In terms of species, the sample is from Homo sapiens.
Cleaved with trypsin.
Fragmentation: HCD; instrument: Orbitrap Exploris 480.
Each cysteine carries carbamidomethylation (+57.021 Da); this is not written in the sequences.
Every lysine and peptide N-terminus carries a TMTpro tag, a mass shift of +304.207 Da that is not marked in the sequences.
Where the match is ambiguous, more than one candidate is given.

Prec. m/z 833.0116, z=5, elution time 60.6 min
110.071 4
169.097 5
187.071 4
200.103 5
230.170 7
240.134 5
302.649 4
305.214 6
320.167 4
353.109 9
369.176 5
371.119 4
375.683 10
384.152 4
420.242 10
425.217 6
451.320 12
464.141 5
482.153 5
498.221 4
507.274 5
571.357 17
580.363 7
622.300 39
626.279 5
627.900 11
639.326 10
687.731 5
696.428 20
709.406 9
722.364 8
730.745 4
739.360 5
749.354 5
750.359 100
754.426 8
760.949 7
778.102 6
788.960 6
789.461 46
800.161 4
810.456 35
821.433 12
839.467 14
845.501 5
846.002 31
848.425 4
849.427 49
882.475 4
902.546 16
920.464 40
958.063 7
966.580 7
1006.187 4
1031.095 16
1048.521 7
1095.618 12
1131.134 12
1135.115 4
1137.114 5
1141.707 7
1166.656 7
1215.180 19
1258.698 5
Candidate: DSDQVAQS[+79.9663]DGEESPAAEEQLLGEHIKEEK
Probability correct: 60%
Other possibilities: DSDQVAQSDGEES[+79.9663]PAAEEQLLGEHIKEEK (40%)
The peaks do not settle the modification site.
Species: Homo sapiens
Marked peaks (first sequence): 451.32 = y1+ | 580.36 = y2+ | 709.41 = y3+ | 1141.71 = y4+ | 571.36 = y4++ | 627.90 = y5++ | 696.43 = y6++ | 760.95 = y7++ | 789.46 = y8++ | 846.00 = y9++ | 902.55 = y10++ | 966.58 = y11++ | 1031.10 = y12++ | 687.73 = y12+++ | 1095.62 = y13++ | 730.75 = y13+++ | 1131.13 = y14++ | 754.43 = y14+++ | 1166.66 = y15++ | 778.10 = y15+++ | 1215.18 = y16++ | 810.46 = y16+++ | 1258.70 = y17++ | 839.47 = y17+++ | 882.48 = y18+++ | 420.24 = b1+ | 507.27 = b2+ | 622.30 = b3+ | 750.36 = b4+ | 849.43 = b5+ | 920.46 = b6+ | 1048.52 = b7+ | 958.06 = y11-NH3++ | 722.36 = a4+ | 821.43 = a5+ | 169.10 = int(PA) | 187.07 = int(GE) | 200.10 = int(AQ) | 240.13 = int(PAA) | 369.18 = int(PAAE) | 498.22 = int(PAAEE) | 626.28 = int(PAAEEQ) | 110.07 = immonium H | 305.21 = whole tag